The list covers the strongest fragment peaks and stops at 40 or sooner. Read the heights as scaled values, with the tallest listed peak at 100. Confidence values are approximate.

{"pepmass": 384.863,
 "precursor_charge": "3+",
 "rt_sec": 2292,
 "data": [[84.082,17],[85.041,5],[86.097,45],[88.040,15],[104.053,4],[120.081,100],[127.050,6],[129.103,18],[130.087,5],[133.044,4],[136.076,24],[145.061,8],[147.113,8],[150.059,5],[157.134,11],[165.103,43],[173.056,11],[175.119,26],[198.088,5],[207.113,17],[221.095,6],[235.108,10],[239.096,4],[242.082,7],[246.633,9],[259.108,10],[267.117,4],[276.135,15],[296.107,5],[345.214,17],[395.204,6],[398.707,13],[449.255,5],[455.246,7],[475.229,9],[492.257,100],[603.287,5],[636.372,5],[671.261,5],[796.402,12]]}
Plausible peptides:
#1 DGAIC(cam)YKPTK (0.99)
Share of listed intensity explained: 33%; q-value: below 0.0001; Species: Mus musculus; Observed mass: 1151.567 Da
Fragment matches: 84.082 imm(K-NH3), 86.097 imm(L/I), 88.040 a1, 129.103 y1-H2O, 130.087 y1-NH3, 133.044 imm(C(cam)), 136.076 imm(Y), 145.061 a2, 147.113 y1, 173.056 b2, 345.214 y3, 398.707 y6^2, 455.246 y7^2, 636.372 y5, 796.402 y6

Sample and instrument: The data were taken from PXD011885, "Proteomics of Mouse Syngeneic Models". The sample was sourced from Mus musculus. The sample: strain: F9; tumor type: teratocarcinoma; extract: membrane-enriched fraction. Peptides were produced with trypsin as the protease. Fragment spectra were generated by HCD and measured on Q Exactive.